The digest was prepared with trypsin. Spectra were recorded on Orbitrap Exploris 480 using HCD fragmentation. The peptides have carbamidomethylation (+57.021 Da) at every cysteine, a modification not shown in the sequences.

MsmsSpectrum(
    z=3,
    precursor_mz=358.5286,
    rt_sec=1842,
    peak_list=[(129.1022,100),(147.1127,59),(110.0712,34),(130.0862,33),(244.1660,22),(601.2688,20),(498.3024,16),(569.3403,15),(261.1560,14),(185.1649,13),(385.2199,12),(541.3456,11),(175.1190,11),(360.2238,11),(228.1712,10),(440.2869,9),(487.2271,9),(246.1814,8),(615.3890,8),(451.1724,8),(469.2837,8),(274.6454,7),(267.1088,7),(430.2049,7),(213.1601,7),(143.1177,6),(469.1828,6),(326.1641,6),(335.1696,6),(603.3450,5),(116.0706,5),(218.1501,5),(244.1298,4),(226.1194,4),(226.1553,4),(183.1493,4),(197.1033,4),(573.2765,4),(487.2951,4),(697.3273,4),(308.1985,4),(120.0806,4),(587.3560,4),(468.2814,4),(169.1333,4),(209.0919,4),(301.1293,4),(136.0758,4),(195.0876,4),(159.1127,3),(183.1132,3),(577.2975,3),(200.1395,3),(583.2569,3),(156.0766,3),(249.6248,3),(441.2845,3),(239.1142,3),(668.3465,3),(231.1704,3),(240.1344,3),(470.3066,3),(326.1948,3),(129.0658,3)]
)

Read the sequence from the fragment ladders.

Precursor: m/z 358.5286; charge: 3+; neutral mass: 1072.564 Da.

The y series is read from the C-terminus and starts from water plus a proton (19.018):
y1 147.1127: +128.0949 = K
y2 261.1560: +114.0433 = N
y3 360.2238: +99.0678 = V
y5 587.3560: +227.1322 = tentatively A + R, or L/I + N, or Q + V, order unknown
Step from the final y ion to the whole peptide (MH+): 486.22 = a gap, left open

b ladder, read from the N-terminal end, beginning with a proton (1.007):
b(n) 430.2049: +429.1976 = a gap, left open
b(n) 487.2271: +57.0222 = G
b(n) 601.2688: +114.0417 = N

Given the precursor mass, the b ion at 601.2688 and the y ion at 360.2238 break bonds that are 113.09 apart: L/I

So far the sequence reads (429.1976 Da)GNLVNK, with masses in place of the unread parts. I and L are not distinguished.

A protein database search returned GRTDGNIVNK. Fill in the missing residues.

GRTD accounts for the 429.1976 gap (calc. 429.197).
Peptide mass: 1072.563 Da (calculated).

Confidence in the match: secure, 99%
Matched peaks: y1-H2O = 129.1022, y1 = 147.1127, y1-NH3 = 130.0862, b6 = 601.2688, y2 = 261.1560, y3 = 360.2238, b5 = 487.2271, b4 = 430.2049, y2-NH3 = 244.1298, b2-NH3 = 197.1033, a6 = 573.2765, b7-NH3 = 697.3273, y5 = 587.3560, b6-H2O = 583.2569